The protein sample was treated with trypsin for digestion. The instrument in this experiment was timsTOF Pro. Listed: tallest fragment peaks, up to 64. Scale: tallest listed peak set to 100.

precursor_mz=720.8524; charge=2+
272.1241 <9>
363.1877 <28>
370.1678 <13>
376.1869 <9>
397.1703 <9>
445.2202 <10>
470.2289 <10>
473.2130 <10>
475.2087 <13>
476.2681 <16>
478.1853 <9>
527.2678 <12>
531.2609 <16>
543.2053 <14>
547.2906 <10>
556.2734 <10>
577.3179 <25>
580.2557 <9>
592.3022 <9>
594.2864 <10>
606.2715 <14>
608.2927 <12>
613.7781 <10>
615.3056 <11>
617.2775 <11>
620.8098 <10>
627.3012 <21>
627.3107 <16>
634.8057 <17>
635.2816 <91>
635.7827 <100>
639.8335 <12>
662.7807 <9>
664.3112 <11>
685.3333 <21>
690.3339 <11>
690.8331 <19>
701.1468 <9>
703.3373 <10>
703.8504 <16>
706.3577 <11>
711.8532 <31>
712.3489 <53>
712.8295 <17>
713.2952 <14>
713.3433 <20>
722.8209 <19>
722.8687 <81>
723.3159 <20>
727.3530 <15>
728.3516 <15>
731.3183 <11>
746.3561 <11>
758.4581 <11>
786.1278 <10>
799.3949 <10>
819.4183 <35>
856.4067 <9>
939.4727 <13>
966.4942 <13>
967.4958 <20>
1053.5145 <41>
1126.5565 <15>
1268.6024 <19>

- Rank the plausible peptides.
  1. ATGSASFNQTLSEK	99%

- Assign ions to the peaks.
  m/z 363.1877: y3
m/z 370.1678: b5-H2O
m/z 475.2087: b6
m/z 476.2681: y4
m/z 527.2678: y9++
m/z 577.3179: y5
m/z 634.8057: y12++
m/z 685.3333: y13++
m/z 711.8532: precursor-H2O++
m/z 712.3489: precursor-NH3++
m/z 819.4183: y7
m/z 966.4942: y8
m/z 1053.5145: y9
m/z 1268.6024: y12

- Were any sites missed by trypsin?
  None.

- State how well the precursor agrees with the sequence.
  m/z calculated: 720.8519. Resulting error: +0.7 ppm.